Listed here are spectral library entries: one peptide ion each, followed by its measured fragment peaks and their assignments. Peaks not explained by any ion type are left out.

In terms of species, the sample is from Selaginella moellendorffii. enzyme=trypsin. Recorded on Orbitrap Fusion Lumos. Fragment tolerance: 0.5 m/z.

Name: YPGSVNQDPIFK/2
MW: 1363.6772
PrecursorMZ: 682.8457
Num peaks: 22
294.2 7 y2
486.5 4 b5-H2O
504.5 77 b5 or y4
601.6 57 y11^2
618.5 2 b6
619.5 6 y5
620.5 2 y5 iso1
674.2 18 precursor-H2O^2
746.7 3 b7
747.6 5 y6
748.6 2 y6 iso1
861.6 100 y7 or b8
960.8 7 y8
961.8 2 y8 iso1
1047.8 4 y9
1048.8 2 y9 iso1
1071.8 13 b10
1072.7 6 b10 iso1
1104.8 17 y10
1105.8 7 y10 iso1
1218.8 7 b11
1219.8 3 b11 iso1
How sure: 0.99

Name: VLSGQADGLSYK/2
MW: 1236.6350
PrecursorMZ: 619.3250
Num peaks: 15
213.2 7 b2
397.4 8 y3
513.3 15 y10^2
556.4 6 b6
567.5 8 y5
570.0 15 y11^2
610.3 81 precursor-H2O^2
682.5 8 y6
753.6 17 y7
754.6 8 y7 iso1
841.7 9 b9
938.7 15 y9
939.7 9 y9 iso1
1025.7 100 y10
1026.7 49 y10 iso1
How sure: 0.99

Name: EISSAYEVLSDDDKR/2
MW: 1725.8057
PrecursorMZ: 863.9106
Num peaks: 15
303.3 10 y2
648.5 15 y5
699.6 12 y12^2
735.5 38 y6
762.6 13 b7-H2O
799.7 14 y14^2
848.6 86 y7
855.3 100 precursor-H2O^2
947.7 41 y8
948.7 15 y8 iso1
992.6 12 b9
1076.8 31 y9
1077.8 16 y9 iso1
1239.8 43 y10
1240.8 20 y10 iso1
How sure: 0.99

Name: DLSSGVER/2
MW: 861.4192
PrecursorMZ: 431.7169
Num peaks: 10
201.1 26 a2
229.2 19 b2
304.2 4 y2
316.3 9 b3
423.0 92 precursor-H2O^2
460.3 10 y4 or b5
547.4 21 y5
548.4 7 y5 iso1
634.4 100 y6
635.4 40 y6 iso1
How sure: 0.99